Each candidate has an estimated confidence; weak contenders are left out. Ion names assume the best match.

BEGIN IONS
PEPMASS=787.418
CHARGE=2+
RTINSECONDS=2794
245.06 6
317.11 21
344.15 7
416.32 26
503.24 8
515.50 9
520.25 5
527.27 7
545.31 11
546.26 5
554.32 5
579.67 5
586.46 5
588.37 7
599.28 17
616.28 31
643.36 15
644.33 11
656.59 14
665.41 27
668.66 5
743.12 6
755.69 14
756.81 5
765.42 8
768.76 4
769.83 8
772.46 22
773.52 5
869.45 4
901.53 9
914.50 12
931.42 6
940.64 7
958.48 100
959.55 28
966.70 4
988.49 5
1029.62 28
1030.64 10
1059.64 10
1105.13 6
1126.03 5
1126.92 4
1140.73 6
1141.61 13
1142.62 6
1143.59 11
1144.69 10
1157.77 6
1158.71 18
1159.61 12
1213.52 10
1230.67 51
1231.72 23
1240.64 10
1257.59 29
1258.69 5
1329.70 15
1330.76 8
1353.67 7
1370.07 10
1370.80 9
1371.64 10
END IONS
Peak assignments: {"y10+": 958.48, "y13+": 1230.67, "b6+": 616.28, "b13+": 1257.59, "y10+ iso1": 959.55, "y11+": 1029.62, "y14++": 665.41, "y4+": 416.32, "y13+ iso1": 1231.72, "y8+": 772.46, "y3+": 317.11, "b6-NH3+": 599.28, "y7+": 643.36, "y14+": 1329.70, "b12-NH3+": 1141.61, "b5+": 545.31, "y12+": 1143.59, "b13-NH3+": 1240.64, "y12+ iso1": 1144.69, "b14+ iso1": 1371.64, "y13-NH3+": 1213.52, "y11+ iso1": 1030.64, "b14+": 1370.80, "y5+ or y11++": 515.50, "y9+": 901.53, "y14+ iso1": 1330.76, "a6+": 588.37, "b14-NH3+": 1353.67, "b3+": 344.15, "y10-H2O+": 940.64, "b5-H2O+": 527.27, "b9+": 931.42, "b12-NH3+ iso1": 1142.62, "b2+": 245.06, "b13+ iso1": 1258.69, "b5+ iso1": 546.26, "b10+": 988.49, "y8+ iso1": 773.52, "y6+": 586.46}
Candidate peptides:
* MIVSNAGEEGAVVIGK, 0.99
Modifications: none
Elemental formula: C67H116N18O23S
Calculated monoisotopic mass: 1572.8181 Da
Intensity explained: 76%
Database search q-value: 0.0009
Observed mass: 1572.821 Da
Stretches of unproven order: M1-I2, A11-V12, G15-K16

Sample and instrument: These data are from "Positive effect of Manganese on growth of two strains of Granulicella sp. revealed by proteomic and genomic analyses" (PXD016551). Source species: Granulicella sp. Recorded for this sample: strain: WH15; genome: CP042596; material: cells (cytosolic protein extract); time: day 4 of growth; medium: PSYL5 medium. The enzyme used for digestion was trypsin. Acquired on LTQ Orbitrap Velos with CID. Fragment tolerance: 0.5 m/z.